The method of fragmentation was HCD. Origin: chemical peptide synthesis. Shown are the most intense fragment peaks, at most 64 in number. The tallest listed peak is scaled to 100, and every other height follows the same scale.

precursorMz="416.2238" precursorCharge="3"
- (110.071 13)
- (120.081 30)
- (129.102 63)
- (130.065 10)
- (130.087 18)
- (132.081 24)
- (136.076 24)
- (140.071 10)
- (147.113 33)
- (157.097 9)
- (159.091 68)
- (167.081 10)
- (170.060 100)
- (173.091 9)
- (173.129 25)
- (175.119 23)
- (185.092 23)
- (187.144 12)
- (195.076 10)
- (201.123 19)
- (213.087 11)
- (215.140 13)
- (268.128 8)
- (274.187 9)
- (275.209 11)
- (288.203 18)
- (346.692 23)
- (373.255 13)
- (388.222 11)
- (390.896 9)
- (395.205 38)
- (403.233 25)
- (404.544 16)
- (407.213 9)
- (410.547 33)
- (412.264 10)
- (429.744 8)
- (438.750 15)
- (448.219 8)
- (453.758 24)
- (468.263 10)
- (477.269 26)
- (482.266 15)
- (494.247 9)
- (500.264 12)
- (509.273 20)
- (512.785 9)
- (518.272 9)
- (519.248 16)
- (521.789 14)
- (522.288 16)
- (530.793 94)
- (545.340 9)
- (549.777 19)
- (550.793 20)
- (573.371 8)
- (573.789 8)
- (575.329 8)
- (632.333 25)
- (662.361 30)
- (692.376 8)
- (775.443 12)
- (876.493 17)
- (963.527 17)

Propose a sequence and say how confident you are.
WPSTLSYHKK
Conf.: 0.99
Competing matches: nothing close

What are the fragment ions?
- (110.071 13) H immonium
- (120.081 30) ?
- (129.102 63) y1-H2O+
- (130.065 10) ?
- (130.087 18) y1-NH3+
- (132.081 24) ?
- (136.076 24) Y immonium
- (140.071 10) ?
- (147.113 33) y1+
- (157.097 9) ?
- (159.091 68) W immonium
- (167.081 10) ?
- (170.060 100) ?
- (173.091 9) ?
- (173.129 25) ?
- (175.119 23) ?
- (185.092 23) ?
- (187.144 12) ?
- (195.076 10) ?
- (201.123 19) ?
- (213.087 11) ?
- (215.140 13) ?
- (268.128 8) ?
- (274.187 9) ?
- (275.209 11) y2+
- (288.203 18) ?
- (346.692 23) ?
- (373.255 13) ?
- (388.222 11) y6++
- (390.896 9) ?
- (395.205 38) ?
- (403.233 25) ?
- (404.544 16) ?
- (407.213 9) ?
- (410.547 33) p-NH3+++
- (412.264 10) y3+
- (429.744 8) y7-H2O++
- (438.750 15) y7++
- (448.219 8) ?
- (453.758 24) ?
- (468.263 10) ?
- (477.269 26) ?
- (482.266 15) y8++
- (494.247 9) ?
- (500.264 12) ?
- (509.273 20) ?
- (512.785 9) ?
- (518.272 9) ?
- (519.248 16) ?
- (521.789 14) y9-H2O++
- (522.288 16) y9-H2O++ 13C
- (530.793 94) y9++
- (545.340 9) ?
- (549.777 19) ?
- (550.793 20) ?
- (573.371 8) ?
- (573.789 8) ?
- (575.329 8) y4+
- (632.333 25) ?
- (662.361 30) y5+
- (692.376 8) ?
- (775.443 12) y6+
- (876.493 17) y7+
- (963.527 17) y8+